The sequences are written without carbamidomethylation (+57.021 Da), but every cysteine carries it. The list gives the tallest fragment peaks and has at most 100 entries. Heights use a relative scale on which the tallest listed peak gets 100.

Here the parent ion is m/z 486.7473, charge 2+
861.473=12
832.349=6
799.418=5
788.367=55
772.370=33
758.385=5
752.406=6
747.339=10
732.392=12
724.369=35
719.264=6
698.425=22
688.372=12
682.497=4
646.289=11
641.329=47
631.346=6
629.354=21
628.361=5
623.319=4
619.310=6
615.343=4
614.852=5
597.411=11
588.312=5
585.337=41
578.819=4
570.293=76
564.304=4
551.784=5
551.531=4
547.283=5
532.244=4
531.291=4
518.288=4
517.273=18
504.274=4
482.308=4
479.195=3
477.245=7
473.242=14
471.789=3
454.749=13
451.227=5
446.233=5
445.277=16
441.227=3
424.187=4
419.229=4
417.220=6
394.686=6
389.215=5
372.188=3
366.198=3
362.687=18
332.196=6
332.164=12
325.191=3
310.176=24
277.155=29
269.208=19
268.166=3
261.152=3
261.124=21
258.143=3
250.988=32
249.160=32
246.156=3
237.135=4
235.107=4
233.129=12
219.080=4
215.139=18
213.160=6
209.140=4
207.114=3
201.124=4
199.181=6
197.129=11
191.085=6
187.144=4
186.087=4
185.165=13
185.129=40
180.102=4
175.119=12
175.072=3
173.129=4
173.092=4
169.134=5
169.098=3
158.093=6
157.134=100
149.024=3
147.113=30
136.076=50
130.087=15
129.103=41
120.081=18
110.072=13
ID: ALM[+15.9949]APYYK
Match confidence: 99%
Elemental formula: C46H69N9O12S
Theoretical neutral mass: 971.4786 Da
Intensity explained: 46%
Protein match: Matrix metalloproteinase-28 (MMP28, Q9H239)
Order taken from the database: none
Peak annotations: 147.113 = y1; 310.176 = y2; 473.242 = y3; 570.293 = y4; 641.329 = y5; 788.367 = y6; 394.686 = y6^2; 451.227 = y7^2; 185.129 = b2; 332.164 = b3; 129.103 = y1-H2O; 130.087 = y1-NH3; 724.369 = y6-CH4SO; 362.687 = y6-CH4SO^2; 419.229 = y7-CH4SO^2; 268.166 = b3-CH4SO; 157.134 = a2; 454.749 = p-CH4SO^2; 424.187 = internal PYY; 479.195 = internal M[+15.9949]APY; 136.076 = imm(Y)

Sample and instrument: Sample from Homo sapiens. Proteins were proteolysed with trypsin. Fragmented using HCD.